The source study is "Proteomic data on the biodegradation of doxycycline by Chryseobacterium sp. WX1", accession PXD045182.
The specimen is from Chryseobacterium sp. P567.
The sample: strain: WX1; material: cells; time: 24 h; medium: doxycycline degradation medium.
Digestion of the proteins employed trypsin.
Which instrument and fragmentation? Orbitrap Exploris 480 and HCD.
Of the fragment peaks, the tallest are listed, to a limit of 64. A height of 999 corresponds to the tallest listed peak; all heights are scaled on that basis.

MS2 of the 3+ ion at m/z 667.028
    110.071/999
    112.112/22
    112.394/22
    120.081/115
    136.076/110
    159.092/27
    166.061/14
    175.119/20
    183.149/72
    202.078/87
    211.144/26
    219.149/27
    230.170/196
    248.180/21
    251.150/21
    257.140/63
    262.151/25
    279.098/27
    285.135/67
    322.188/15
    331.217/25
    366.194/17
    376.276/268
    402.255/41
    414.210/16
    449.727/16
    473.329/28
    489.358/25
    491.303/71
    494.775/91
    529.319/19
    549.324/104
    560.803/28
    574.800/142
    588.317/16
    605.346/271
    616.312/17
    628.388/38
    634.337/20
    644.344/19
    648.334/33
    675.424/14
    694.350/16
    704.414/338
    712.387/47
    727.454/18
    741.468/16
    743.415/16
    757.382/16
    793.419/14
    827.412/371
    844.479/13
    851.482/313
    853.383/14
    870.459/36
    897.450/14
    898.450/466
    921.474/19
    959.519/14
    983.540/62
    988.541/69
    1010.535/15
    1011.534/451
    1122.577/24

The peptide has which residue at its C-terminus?
K, lysine.

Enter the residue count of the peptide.
Residue count: 13.

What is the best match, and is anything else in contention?
[+229.1629]-TAFYDALHFVNDK[+229.1629] - 99%

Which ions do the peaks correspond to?
y1 (376.276), y2 (491.303), y3 (605.346), y4 (704.414), y5 (851.482), y6 (988.541), y6 2+ (494.775), y9 2+ (644.344), b1 (331.217), b2 (402.255), b3 (549.324), b4 (712.387), b5 (827.412), b6 (898.450), b7 (1011.534), b8 2+ (574.800), b9 2+ (648.334), y3-NH3 (588.317), a6 (870.459), a7 (983.540), internal LH (251.150), internal HF-CO (257.140), internal YD (279.098), internal HF (285.135), internal ALH (322.188), immonium H (110.071), immonium F (120.081), immonium Y (136.076), cleaved tag (230.170)

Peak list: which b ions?
b1, b2, b3, b4, b5, b6, b7, b8 and b9.

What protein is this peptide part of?
Glycosyl hydrolase (EG352_00325, A0AAD0YSD9, Chryseobacterium indologenes), residues 117 to 129 (shared; other genes: 4).

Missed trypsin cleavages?
Missed cleavages: none.